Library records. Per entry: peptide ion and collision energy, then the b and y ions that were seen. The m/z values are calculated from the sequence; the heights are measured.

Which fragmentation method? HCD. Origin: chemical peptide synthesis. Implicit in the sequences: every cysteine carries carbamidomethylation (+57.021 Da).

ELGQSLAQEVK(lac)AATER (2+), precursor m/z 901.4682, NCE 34
175.119	24	y1
243.134	10	b2
300.155	8	b3
304.162	5	y2
405.209	11	y3
428.214	5	b4
476.246	16	y4
515.246	4	b5
547.283	26	y5
628.330	4	b6
747.400	30	y6
846.468	25	y7
975.511	37	y8
1103.569	57	y9
1174.606	100	y10
1287.690	27	y11
1374.722	46	y12
1559.802	8	y14

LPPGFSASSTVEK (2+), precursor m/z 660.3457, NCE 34
147.113	28	y1
211.144	25	b2
276.155	11	y2
308.197	3	b3
361.190	4	y7++
375.224	4	y3
476.271	3	y4
555.277	27	y11++
563.304	4	y5
603.804	88	y12++
650.336	7	y6
808.405	12	y8
955.473	8	y9
1012.495	17	y10
1109.547	100	y11

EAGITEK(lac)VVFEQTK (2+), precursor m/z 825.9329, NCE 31
147.113	34	y1
201.087	36	b2
248.160	32	y2
258.108	85	b3
371.193	18	b4
376.219	30	y3
472.240	9	b5
505.262	68	y4
525.795	5	y8++
590.316	2	y9++
638.327	1	b11++
640.840	1	y10++
652.330	100	y5
702.356	5	b12++
751.398	95	y6
761.412	2	y13++
801.399	12	b7
850.467	71	y7
999.536	1	b9
1050.583	76	y8
1146.604	2	b10
1179.626	52	y9
1275.647	1	b11
1280.673	98	y10
1393.757	9	y11
1450.779	6	y12
1504.753	3	b13

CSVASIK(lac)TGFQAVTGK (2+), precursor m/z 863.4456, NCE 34
147.113	25	y1
204.134	30	y2
305.182	79	y3
404.250	27	y4
418.175	7	b4
475.287	39	y5
554.803	9	y10++
603.346	22	y6
750.414	25	y7
807.436	67	y8
908.484	100	y9
1108.600	99	y10
1221.684	48	y11
1308.716	73	y12
1379.753	48	y13
1478.821	11	y14

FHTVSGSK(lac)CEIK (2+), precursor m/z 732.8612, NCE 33
147.113	6	y1
260.197	7	y2
285.135	100	b2
386.182	18	b3
572.283	1	b5
893.440	3	y7
916.452	2	b8

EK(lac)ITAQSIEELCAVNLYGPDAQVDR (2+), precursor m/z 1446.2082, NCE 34
175.119	43	y1
290.146	15	y2
330.166	47	b2
389.214	10	y3
443.250	24	b3
517.273	8	y4
588.310	85	y5
615.335	7	b5
800.390	20	y7
857.411	100	y8
1020.474	54	y9
1133.559	17	y10
1247.601	51	y11
1346.670	15	y12
1417.707	28	y13
1474.709	28	b12

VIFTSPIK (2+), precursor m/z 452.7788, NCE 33
147.113	14	y1
213.160	23	b2
260.197	7	y2
357.250	56	y3
444.282	26	y4
545.329	18	y5
692.398	100	y6
805.482	14	y7

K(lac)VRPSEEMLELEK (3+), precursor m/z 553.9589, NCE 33
147.113	35	y1
228.650	9	b3++
276.155	22	y2
300.192	7	b2
316.187	4	y5++
320.692	6	b5++
381.707	2	y6++
385.214	17	b6++
389.239	39	y3
449.735	29	b7++
456.293	32	b3
515.255	5	b8++
518.282	41	y4
571.797	3	b9++
602.792	2	y10++
631.366	63	y5
636.319	3	b10++
640.378	23	b5
680.842	28	y11++
730.377	19	y12++
762.407	41	y6
769.420	71	b6
891.449	17	y7
898.463	100	b7
1020.492	5	y8
1029.503	36	b8
1107.524	3	y9
1142.587	5	b9
1271.630	6	b10